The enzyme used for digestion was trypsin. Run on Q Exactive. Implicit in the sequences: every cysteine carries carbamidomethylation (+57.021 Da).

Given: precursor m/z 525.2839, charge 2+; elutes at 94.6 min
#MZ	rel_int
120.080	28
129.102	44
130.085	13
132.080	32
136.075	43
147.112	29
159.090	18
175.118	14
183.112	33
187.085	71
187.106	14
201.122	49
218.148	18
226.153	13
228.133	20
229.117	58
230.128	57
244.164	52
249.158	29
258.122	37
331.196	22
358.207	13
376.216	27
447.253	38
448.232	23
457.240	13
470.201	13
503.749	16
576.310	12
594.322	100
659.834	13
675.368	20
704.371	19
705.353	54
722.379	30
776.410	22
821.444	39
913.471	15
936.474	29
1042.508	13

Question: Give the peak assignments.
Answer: [(147.112, "y1 +K"), (218.148, "y2 +A"), (376.216, "y4 +GT"), (447.253, "y5 +A"), (594.322, "y6 +F"), (722.379, "y7 +Q"), (821.444, "y8 +V"), (936.474, "y9 +D"), (229.117, "b2 +LD"), (129.102, "y1-H2O"), (130.085, "y1-NH3"), (358.207, "y4-H2O"), (576.310, "y6-H2O"), (704.371, "y7-H2O"), (705.353, "y7-NH3"), (201.122, "a2"), (228.133, "int. VQ"), (120.080, "imm F")]

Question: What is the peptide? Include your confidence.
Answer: LDVQFAGTAK
Assignment confidence: almost certain, 99%

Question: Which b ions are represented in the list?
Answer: b2.

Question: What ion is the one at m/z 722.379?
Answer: Peak at m/z 722.379, assigned y7: the last 7 residues (QFAGTAK), charge 1+.